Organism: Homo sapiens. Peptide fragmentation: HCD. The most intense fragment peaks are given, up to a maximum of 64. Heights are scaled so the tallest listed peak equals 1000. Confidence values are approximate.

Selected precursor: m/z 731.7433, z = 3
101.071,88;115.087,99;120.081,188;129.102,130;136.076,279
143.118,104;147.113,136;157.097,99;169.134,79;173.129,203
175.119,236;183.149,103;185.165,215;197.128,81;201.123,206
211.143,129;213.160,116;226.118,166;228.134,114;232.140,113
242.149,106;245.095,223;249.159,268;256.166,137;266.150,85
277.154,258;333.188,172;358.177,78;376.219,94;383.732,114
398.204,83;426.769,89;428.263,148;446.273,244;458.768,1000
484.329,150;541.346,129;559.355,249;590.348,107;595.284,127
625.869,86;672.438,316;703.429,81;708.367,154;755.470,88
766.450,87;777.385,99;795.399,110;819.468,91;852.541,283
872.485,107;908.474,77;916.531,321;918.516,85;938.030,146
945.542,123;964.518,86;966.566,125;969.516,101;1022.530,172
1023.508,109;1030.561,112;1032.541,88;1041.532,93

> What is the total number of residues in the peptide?
21 residues in total.

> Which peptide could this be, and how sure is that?
VGVPPASQNLSINPM(+15.99)LLLTGR (confident)

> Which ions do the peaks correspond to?
| m/z | ion |
|---|---|
| 175.119 | y1 |
| 232.140 | y2 |
| 333.188 | y3 |
| 446.273 | y4 |
| 559.355 | y5 |
| 672.438 | y6 |
| 819.468 | y7 |
| 916.531 | y8 |
| 458.768 | y8^2 |
| 1030.561 | y9 |
| 872.485 | y16^2 |
| 969.516 | y18^2 |
| 157.097 | b2 |
| 256.166 | b3 |
| 428.263 | y4-H2O |
| 541.346 | y5-H2O |
| 426.769 | y8-CH4SO^2 |
| 1032.541 | b11-H2O |
| 129.102 | a2 |
| 266.150 | int PPA |
| 358.177 | int PM(+15.99)L |
| 595.284 | int PPASQN |
| 101.071 | immonium Q |

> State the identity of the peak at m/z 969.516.
Identity of m/z 969.516: y18^2 - the last 18 residues (PPASQNLSINPMLLLTGR), charge 2+.

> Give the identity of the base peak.
The ion y8^2 accounts for m/z 458.768: the last 8 residues (PMLLLTGR), charge 2+.